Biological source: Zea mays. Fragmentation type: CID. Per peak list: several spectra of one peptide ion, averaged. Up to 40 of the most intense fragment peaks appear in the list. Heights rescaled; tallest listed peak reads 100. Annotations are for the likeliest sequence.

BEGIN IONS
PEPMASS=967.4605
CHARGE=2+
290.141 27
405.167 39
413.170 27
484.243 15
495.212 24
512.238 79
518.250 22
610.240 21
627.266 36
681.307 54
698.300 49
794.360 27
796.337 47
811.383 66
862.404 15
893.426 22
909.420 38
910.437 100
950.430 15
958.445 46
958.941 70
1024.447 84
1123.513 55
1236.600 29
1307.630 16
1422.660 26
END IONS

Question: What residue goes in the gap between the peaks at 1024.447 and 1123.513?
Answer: The step is 99.066; valine (V) has residue mass 99.068 and matches it.

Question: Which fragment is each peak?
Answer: 290.141 y2 +DR, 405.167 y3 +N[+0.9840], 518.250 y4 +L, 681.307 y5 +Y, 796.337 y6 +D, 909.420 y7 +L, 1024.447 y8 +D, 1123.513 y9 +V, 1236.600 y10 +L, 1307.630 y11 +A, 1422.660 y12 +D, 413.170 b4, 512.238 b5 +V, 627.266 b6 +D, 698.300 b7 +A, 811.383 b8 +L, 495.212 b5-NH3, 610.240 b6-NH3, 794.360 b8-NH3, 893.426 b9-NH3, 484.243 a5, 958.445 prec-H2O++, 958.941 prec-NH3++

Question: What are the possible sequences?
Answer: NPSNVDALVDLDYLN[+0.9840]DR 99%

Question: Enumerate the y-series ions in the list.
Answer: y2, y3, y4, y5, y6, y7, y8, y9, y10, y11 and y12.

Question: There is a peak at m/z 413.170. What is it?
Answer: The m/z 413.170 peak is b4, meaning the first 4 residues (NPSN), charge 1+.

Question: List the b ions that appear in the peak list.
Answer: b4, b5, b6, b7 and b8.